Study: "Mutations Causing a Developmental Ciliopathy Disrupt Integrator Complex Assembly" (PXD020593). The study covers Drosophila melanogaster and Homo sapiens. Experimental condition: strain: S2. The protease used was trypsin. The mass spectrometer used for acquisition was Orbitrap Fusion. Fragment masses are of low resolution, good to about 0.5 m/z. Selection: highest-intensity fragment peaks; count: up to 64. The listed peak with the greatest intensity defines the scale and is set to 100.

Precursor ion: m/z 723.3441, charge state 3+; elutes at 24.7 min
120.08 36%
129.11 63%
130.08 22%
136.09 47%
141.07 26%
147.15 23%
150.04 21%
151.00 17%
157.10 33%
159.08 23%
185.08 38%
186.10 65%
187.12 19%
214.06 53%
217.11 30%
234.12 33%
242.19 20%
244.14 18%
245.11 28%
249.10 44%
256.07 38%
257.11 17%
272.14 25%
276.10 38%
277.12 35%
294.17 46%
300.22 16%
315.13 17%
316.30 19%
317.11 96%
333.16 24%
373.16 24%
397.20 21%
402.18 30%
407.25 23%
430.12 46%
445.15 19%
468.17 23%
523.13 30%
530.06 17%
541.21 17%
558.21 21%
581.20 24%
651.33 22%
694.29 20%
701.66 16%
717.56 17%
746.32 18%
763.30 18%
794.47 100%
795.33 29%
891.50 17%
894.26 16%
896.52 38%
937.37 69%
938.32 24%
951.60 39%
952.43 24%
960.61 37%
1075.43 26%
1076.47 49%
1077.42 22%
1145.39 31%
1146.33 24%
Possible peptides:
- TM[+15.9949]QGFPFYDKPMQIAYSK 0.99
PTMs: oxidation on M2; Calculated mass: 2167.0118 Da; Explained intensity: 32%; Source protein: U1 small nuclear ribonucleoprotein A (snf, P43332); Protein positions: 68-85; Protein's organism: Drosophila melanogaster
Annotation: {"147.15": "y(1)", "234.12": "y(2)", "397.20": "y(3)", "468.17": "y(4)", "937.37": "y(8)", "746.32": "y(12)++", "530.06": "y(13)+++", "896.52": "y(15)++", "960.61": "y(16)++", "249.10": "b(2)", "129.11": "y(1)-H2O", "581.20": "b(5) or y(5)", "794.47": "y(13)++ or b(13)++", "717.56": "precursor-H2O+++", "120.08": "imm. F", "136.09": "imm. Y", "938.32": "y(8) isotope"}